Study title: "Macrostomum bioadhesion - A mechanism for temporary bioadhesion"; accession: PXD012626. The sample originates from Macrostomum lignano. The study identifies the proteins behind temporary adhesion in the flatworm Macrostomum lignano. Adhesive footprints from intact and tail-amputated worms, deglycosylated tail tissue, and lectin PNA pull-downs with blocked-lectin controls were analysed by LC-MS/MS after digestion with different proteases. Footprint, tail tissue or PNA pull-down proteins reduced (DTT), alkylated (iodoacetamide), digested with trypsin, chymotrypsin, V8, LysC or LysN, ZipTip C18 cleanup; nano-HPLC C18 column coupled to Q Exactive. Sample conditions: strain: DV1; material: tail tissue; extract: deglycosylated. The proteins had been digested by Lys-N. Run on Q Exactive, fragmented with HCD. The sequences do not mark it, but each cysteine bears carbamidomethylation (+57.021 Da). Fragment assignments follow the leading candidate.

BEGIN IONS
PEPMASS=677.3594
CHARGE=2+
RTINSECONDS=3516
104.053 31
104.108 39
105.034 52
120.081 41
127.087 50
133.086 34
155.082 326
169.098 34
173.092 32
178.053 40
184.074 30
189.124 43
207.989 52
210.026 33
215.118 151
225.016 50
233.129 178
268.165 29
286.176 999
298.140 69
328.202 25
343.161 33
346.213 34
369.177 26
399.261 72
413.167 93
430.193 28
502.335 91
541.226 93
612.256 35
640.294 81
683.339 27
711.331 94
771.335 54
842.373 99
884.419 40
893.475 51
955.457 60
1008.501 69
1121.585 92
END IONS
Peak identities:
- 104.053: imm. M
- 127.087: internal PG-CO
- 155.082: internal PG
- 169.098: b2
- 189.124: y2
- 268.165: y3-H2O
- 286.176: y3
- 298.140: internal PAE
- 343.161: internal DQV
- 369.177: b4
- 399.261: y4
- 413.167: internal PAED
- 541.226: internal PAEDQ
- 640.294: internal PAEDQV
- 683.339: a7
- 711.331: b7
- 842.373: b8
- 955.457: b9
Suggested sequence: APAEDQVMILPGL, 99%
PTMs: none; Chemical formula: C60H100N14O19S; Precursor mass error: +2.4 ppm; Explained intensity: 64%; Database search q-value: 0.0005; Observed mass: 1352.704 Da; Order taken from the database: A1-P2, A3-E4, D5-V7, G12-L13